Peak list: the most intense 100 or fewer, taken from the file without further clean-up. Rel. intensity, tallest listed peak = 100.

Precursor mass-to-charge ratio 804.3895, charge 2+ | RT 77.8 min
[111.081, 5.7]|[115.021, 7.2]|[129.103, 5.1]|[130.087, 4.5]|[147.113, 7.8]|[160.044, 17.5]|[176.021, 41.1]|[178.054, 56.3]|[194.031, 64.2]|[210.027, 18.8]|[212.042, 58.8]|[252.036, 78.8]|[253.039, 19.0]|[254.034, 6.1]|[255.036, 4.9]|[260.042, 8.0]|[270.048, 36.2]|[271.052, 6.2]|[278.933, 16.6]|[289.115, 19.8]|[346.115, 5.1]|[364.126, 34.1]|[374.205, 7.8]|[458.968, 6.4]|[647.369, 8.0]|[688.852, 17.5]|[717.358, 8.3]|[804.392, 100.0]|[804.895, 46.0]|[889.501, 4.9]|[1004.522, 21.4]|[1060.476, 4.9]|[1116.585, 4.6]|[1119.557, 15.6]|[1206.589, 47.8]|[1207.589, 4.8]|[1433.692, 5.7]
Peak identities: 804.392 parent++, 1206.589 y10, 804.895 parent++ M+1, 1004.522 y8, 289.115 b4, 688.852 y12++, 1119.557 y9, 717.358 y13++, 647.369 y5, 147.113 y1, 1433.692 y13, 129.103 y1-H2O, 889.501 y7, 1207.589 y10 M+1, 130.087 y1-NH3
Peptide candidates:
1. SSGGLSDDEINRMVK: 0.99
Theoretical neutral mass: 1606.7621 Da; Share of listed intensity explained: 38%; Backbone bonds with an ion: 9 of 14

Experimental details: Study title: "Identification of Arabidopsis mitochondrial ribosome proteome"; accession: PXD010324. The sample material stems from Arabidopsis thaliana. Experimental condition: material: purified mitochondria from flowers; dose: 100 mM KCl. The peptides come from proteins digested with trypsin. Instrument of acquisition: Q Exactive.